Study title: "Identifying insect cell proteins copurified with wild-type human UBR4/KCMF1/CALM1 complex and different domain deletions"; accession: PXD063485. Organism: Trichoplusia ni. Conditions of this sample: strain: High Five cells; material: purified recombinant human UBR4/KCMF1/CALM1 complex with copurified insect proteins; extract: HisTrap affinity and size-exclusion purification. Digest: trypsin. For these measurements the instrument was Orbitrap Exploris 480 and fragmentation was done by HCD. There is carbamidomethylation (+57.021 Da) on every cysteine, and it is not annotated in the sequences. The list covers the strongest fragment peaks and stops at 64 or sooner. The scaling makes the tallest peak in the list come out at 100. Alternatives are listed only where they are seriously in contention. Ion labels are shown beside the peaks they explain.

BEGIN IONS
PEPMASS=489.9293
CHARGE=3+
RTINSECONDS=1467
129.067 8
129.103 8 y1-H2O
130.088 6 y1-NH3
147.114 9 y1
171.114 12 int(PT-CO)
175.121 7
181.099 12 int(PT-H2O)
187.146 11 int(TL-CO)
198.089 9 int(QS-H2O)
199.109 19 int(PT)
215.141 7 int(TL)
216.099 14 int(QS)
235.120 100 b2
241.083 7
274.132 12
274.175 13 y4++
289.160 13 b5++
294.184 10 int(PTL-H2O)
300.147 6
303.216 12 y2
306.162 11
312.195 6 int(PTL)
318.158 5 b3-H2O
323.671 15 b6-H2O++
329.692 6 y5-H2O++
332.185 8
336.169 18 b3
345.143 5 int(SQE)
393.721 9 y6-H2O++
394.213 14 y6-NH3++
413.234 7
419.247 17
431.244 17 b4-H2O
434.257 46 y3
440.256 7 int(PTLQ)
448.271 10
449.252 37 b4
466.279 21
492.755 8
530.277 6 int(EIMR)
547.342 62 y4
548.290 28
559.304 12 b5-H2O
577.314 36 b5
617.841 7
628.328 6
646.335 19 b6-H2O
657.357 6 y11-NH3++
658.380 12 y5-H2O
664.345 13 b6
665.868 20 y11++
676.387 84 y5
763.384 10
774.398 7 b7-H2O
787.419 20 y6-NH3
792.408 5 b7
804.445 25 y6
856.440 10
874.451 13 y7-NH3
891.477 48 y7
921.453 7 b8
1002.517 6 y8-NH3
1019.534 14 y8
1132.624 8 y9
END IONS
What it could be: {"HPTLQSQEIMRK": "99%"}
Monoisotopic mass: 1466.7664 Da; Intensity explained: 83%; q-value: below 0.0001; Species: Trichoplusia ni; Precursor neutral mass: 1466.766 Da